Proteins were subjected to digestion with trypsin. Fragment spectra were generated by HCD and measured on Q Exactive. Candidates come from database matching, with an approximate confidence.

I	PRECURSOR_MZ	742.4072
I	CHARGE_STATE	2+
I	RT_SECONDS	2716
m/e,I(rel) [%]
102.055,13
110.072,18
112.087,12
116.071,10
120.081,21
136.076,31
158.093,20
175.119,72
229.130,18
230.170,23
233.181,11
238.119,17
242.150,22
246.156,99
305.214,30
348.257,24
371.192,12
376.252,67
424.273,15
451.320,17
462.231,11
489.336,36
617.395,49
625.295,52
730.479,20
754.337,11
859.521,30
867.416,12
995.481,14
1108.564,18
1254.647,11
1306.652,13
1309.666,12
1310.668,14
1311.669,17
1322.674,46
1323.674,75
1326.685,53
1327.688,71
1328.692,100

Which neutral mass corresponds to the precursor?
1482.800 Da, the result of (m/z minus 1.00728) times 2.

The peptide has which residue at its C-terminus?
That is arginine (R).

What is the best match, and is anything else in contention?
(+304.21)-AIQLEYSEAR
Chance of being right: 99%

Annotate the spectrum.
175.119 is y(1); 246.156 is y(2); 462.231 is y(4); 625.295 is y(5); 754.337 is y(6); 867.416 is y(7); 995.481 is y(8); 1108.564 is y(9); 376.252 is b(1); 489.336 is b(2); 617.395 is b(3); 730.479 is b(4); 859.521 is b(5); 158.093 is y(1)-NH3; 229.130 is y(2)-NH3; 348.257 is a(1); 242.150 is int(IQ); 371.192 is int(QLE); 102.055 is E immonium; 112.087 is R-NH3 immonium; 136.076 is Y immonium; 305.214 is whole tag

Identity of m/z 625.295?
At m/z 625.295: y(5), corresponding to the last 5 residues (YSEAR), charge 1+.

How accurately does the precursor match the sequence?
That is an error of -0.3 ppm, since the calculated m/z is 742.4074.